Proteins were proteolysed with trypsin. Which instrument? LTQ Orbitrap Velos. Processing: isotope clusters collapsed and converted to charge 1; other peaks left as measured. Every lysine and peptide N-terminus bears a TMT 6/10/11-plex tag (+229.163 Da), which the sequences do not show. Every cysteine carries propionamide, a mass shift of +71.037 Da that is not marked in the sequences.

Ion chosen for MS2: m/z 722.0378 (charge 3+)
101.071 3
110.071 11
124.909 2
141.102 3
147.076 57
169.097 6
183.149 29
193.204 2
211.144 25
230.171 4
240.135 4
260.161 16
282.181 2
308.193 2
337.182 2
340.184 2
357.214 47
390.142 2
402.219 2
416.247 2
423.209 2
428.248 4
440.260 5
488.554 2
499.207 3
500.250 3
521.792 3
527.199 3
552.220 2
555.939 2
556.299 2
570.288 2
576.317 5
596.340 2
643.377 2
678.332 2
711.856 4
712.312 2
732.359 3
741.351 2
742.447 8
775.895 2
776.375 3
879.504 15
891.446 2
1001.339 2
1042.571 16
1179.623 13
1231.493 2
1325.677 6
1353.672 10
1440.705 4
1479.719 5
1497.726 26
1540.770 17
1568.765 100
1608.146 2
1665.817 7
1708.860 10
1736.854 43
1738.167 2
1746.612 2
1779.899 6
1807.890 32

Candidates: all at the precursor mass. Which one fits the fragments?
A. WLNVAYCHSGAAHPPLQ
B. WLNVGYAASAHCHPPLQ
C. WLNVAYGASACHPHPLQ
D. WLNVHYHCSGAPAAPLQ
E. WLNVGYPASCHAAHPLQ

D

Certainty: near certain
Matched peaks:
imm(Q) 101.071
imm(H) 110.071
internal-AP-CO 141.102
y(1) 147.076
internal-AP 169.097
internal-PL-CO 183.149
internal-PL 211.144
whole tag 230.171
internal-APA 240.135
y(2) 260.161
internal-APL 282.181
y(3)-NH3 340.184
y(3) 357.214
internal-CSGA 390.142
b(1) 416.247
y(4) 428.248
b(5)^2+ 440.260
b(6)^2+ 521.792
y(6) 596.340
b(3) 643.377
b(9)-H2O^2+ 711.856
b(4) 742.447
b(11)-NH3^2+ 776.375
b(5) 879.504
b(6) 1042.571
b(7) 1179.623
a(8) 1325.677
b(8) 1353.672
b(9) 1440.705
b(10)-H2O 1479.719
b(10) 1497.726
a(11) 1540.770
b(11) 1568.765
b(12) 1665.817
a(13) 1708.860
b(13) 1736.854
a(14) 1779.899
b(14) 1807.890